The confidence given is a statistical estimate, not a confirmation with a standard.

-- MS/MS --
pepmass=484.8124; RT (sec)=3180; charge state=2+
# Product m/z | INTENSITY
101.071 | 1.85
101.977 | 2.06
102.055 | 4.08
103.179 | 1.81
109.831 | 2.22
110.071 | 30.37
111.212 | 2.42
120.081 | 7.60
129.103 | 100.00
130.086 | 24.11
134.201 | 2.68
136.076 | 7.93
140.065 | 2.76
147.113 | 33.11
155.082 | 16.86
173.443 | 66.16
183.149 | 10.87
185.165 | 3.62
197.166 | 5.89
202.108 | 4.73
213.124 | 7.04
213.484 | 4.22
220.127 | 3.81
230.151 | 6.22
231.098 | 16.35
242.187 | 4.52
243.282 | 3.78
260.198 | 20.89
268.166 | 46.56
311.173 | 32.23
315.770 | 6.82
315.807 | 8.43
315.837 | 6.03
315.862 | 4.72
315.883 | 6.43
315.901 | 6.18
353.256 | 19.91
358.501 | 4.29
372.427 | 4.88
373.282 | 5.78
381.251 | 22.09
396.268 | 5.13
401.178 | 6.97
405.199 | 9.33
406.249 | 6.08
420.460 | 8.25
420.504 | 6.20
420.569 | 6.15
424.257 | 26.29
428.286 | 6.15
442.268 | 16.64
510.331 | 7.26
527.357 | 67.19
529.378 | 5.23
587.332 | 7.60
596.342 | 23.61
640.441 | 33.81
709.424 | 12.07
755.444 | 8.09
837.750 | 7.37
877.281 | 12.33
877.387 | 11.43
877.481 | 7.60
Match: KEALPGIIK (prob. 0.99)
Formula: C45H81N11O12 | Theoretical neutral mass: 967.6066 Da | Precursor mass error: +3.7 ppm | Taxon: Homo sapiens | Residues the ladder does not order: K1-A3, P5-G6
Annotated peaks:
ion	m/z
y1	147.113
y2	260.198
y3	373.282
y5	527.357
y6	640.441
b4	442.268
b6	596.342
b7	709.424
y1-H2O	129.103
y1-NH3	130.086
y2-H2O	242.187
y5-NH3	510.331
b3-H2O	311.173
b4-H2O	424.257
b4-NH3++	213.124
a2	230.151
int. LPG	268.166
int. LPGI	381.251
imm(E)	102.055

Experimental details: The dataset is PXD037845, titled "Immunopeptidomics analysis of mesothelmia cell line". This sample is of Homo sapiens origin. The experiment did not involve protease digestion of the sample. Instrument | Orbitrap Fusion.